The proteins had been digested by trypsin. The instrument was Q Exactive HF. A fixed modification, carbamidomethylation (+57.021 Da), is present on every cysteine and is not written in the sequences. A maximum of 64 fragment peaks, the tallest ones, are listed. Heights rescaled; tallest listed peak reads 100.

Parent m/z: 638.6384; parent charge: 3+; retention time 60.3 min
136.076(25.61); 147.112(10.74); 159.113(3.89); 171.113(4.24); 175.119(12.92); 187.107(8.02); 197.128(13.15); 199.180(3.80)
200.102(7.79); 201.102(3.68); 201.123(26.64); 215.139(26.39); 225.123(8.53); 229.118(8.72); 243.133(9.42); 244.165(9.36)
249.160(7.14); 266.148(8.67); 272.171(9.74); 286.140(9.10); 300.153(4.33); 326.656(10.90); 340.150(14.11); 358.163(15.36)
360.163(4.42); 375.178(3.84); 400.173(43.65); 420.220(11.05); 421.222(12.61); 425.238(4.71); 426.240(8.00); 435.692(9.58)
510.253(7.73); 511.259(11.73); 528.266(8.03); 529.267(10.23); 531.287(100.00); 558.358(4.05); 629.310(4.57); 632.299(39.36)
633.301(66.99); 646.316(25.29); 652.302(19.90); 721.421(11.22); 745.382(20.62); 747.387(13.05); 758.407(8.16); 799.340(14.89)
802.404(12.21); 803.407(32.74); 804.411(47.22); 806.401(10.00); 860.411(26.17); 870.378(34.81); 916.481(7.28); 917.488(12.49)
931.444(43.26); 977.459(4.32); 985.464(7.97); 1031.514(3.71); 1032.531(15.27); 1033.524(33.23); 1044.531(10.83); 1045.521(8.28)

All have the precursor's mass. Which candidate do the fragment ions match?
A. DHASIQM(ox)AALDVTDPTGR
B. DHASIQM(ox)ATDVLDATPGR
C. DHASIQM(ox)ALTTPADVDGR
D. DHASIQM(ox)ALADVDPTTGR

The answer is D.

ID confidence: 99%
Ions assigned:
y5: 531.287
b7²⁺: 400.173
y9: 931.444
b8: 870.378
y8: 860.411
y6: 646.316
y7: 745.382
b6: 652.302
b7: 799.340
y1: 175.119
b6²⁺: 326.656
y10: 1044.531
b8²⁺: 435.692
int(ADV): 286.140
y5²⁺: 266.148
int(LAD): 300.153